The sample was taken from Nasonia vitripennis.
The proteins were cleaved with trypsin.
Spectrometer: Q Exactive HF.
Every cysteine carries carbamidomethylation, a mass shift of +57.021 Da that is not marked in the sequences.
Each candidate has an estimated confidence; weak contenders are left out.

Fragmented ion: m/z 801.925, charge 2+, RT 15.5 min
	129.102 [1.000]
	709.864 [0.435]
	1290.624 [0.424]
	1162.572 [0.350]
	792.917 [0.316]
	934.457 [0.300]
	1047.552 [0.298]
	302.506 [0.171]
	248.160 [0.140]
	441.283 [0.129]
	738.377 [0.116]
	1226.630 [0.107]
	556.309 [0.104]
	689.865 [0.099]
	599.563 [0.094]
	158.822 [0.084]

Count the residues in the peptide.
Peptide length = 14 residues.

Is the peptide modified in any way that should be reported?
No, there is none to report.

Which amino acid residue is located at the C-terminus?
Residue: lysine (K).

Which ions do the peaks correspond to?
129.102: y1-H2O+ | 709.864: y12++ | 1290.624: y11+ | 1162.572: y10+ | 792.917: precursor-H2O++ | 934.457: y8+ | 1047.552: y9+ | 248.160: y2+ | 441.283: b4+ | 556.309: b5+

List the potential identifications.
  ALKQDLAQSRDETK [0.99]

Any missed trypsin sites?
Missed cleavage count: 2; located after K3 and R10.

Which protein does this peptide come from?
Moesin/ezrin/radixin homolog 1 (A0A7M7TEJ8), residues 559 to 572; it is shared, with other genes numbering 7.